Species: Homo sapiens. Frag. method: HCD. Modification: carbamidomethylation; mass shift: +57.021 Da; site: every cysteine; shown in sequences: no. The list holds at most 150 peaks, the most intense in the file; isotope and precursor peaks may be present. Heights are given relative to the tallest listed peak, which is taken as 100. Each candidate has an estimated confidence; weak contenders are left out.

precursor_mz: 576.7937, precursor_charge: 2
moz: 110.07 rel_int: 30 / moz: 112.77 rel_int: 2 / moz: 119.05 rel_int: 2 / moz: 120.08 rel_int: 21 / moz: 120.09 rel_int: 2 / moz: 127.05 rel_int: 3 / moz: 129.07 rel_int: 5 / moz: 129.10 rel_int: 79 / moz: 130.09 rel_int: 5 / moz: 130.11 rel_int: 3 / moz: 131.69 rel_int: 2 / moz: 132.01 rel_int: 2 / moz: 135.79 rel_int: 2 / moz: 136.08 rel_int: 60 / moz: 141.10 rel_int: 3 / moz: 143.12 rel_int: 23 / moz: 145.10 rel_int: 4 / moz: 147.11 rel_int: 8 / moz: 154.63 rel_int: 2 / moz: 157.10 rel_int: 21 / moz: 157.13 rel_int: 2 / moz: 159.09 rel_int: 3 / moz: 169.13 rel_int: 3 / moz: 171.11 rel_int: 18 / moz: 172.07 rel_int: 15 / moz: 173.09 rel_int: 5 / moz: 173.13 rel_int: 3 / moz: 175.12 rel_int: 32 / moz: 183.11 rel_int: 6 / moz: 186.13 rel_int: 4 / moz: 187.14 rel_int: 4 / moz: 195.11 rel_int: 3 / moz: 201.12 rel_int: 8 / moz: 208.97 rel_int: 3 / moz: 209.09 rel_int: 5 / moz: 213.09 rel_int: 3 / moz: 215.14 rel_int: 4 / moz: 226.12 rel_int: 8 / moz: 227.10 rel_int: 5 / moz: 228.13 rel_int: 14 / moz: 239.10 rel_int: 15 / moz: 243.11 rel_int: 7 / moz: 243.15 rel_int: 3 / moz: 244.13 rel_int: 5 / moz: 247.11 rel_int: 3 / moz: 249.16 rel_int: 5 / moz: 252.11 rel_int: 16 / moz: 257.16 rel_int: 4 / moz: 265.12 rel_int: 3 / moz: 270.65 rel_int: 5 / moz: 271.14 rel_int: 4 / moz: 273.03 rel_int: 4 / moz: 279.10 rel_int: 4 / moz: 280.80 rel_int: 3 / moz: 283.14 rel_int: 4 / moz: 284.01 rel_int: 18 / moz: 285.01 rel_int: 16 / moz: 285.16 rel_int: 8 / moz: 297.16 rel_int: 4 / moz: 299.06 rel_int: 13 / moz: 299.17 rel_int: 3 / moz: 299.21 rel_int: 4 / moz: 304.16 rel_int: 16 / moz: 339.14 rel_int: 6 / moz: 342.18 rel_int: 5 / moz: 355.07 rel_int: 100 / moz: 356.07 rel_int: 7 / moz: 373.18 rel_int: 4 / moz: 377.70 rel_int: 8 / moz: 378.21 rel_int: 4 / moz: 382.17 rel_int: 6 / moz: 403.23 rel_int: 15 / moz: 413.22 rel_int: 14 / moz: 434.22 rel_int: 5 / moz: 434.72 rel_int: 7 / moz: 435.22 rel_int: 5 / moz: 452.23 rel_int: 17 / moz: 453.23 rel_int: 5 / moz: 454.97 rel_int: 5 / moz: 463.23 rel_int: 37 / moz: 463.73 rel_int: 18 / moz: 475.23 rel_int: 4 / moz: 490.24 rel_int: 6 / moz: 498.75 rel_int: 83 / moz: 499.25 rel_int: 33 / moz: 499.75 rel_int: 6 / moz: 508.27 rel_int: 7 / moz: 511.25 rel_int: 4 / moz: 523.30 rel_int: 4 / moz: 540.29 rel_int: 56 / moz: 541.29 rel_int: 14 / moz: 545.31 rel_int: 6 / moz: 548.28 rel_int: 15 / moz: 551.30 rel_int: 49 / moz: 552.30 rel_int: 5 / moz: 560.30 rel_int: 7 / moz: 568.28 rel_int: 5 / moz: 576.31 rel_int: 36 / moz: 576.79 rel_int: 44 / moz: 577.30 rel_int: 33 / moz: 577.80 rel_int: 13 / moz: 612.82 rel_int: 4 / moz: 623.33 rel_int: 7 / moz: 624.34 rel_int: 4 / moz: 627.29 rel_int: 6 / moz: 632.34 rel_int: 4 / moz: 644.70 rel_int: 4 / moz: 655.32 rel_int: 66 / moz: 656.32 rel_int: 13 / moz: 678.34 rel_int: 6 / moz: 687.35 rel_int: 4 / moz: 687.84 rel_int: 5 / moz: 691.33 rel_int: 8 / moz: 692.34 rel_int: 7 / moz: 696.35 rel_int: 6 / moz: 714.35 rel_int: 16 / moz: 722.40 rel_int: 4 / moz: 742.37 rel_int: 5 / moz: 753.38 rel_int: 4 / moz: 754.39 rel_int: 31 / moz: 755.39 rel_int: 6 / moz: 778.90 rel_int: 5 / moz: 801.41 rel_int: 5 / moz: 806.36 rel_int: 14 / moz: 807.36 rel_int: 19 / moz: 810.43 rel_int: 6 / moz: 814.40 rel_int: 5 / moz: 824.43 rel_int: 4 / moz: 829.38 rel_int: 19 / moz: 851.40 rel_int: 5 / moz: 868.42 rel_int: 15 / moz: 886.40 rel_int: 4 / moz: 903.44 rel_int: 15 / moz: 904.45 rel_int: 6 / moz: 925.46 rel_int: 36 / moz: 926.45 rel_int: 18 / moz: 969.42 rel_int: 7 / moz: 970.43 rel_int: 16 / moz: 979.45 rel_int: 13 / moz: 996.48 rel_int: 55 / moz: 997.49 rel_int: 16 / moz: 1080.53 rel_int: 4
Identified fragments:
mz,ion
110.07,imm(H)
129.07,internal AG
129.10,a2
130.11,a2 iso1
143.12,internal VA-CO
157.10,b2
171.11,internal VA
172.07,internal GN
175.12,y1
228.13,b3
243.11,internal AGN
257.16,a4
271.14,internal GNV
285.16,b4
304.16,y2
342.18,internal VAGN
377.70,y6++
382.17,b5-NH3
403.23,y3
434.72,y7++
435.22,y7++ iso1
463.23,y8++
463.73,y8++ iso1
490.24,y9-NH3++
498.75,y9++
499.25,y9++ iso1
499.75,y9++ iso2
540.29,y4
541.29,y4 iso1
548.28,y10++
568.28,prec-NH3++
576.79,prec++
577.30,prec++ iso1
577.80,prec++ iso2
655.32,y5
656.32,y5 iso1
754.39,y6
755.39,y6 iso1
851.40,y7-NH3
868.42,y7
925.46,y8
926.45,y8 iso1
996.48,y9
997.49,y9 iso1
Putative peptide: GVAGNVDHVER
Confidence: confident
Could also be: nothing close
Theoretical neutral mass: 1151.5683 Da
Bond coverage: 10 of 10
Source protein: Kelch-like protein 29 (KLHL29, Q96CT2)
Residues the ladder does not order: none